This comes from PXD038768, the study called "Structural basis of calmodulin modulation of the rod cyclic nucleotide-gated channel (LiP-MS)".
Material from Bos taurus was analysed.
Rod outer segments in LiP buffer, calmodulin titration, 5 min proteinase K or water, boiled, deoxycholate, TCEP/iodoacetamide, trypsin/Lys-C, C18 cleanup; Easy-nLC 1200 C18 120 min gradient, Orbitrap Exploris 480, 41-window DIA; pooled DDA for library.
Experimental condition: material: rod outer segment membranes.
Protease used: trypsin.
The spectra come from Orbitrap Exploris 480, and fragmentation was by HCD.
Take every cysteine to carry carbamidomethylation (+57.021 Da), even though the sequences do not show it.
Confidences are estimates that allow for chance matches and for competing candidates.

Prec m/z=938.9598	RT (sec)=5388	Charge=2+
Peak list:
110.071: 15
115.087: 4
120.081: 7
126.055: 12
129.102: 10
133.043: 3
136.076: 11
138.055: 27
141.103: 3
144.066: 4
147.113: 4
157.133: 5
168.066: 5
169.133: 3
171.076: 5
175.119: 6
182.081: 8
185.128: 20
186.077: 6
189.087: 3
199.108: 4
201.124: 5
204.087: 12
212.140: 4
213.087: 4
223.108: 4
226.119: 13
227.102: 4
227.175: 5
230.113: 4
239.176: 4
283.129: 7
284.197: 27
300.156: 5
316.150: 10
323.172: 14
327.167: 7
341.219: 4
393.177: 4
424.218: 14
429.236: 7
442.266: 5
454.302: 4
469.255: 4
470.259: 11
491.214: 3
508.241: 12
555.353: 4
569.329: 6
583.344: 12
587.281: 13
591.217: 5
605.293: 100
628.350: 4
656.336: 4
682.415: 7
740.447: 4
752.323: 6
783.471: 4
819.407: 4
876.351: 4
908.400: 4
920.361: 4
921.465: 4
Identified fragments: y1+ +Y (182.081) | y2+ +T (283.129) | y4+ +PQ (508.241) | y5+ +P (605.293) | b2+ +AL (185.128) | b3+ +V (284.197) | b5+ +IG (454.302) | b6+ +E (583.344) | b7+ +V (682.415) | y3-H2O+ (393.177) | y4-NH3+ (491.214) | y5-H2O+ (587.281) | y7-NH3+ (876.351) | a2+ (157.133) | a6+ (555.353) | int. TS-H2O (171.076) | int. TS (189.087) | int. VT (201.124) | int. QP (226.119) | int. QT (230.113) | int. IGE (300.156) | int. QPP (323.172) | int. PQT (327.167) | int. PPQT (424.218) | imm. C(cam) (133.043) | imm. Y (136.076)
Proposed sequence: ALVIGEVTSGGCQPPQTY
Reliability: very high, 99%
Chemical formula: C81H129N21O28S; Precursor error: +0.7 ppm; Neutral mass: 1875.905 Da; Peptide ends: one end was not made by the enzyme; Residues the ladder does not order: A1-L2, I4-G5, T8-Q13, P15-Q16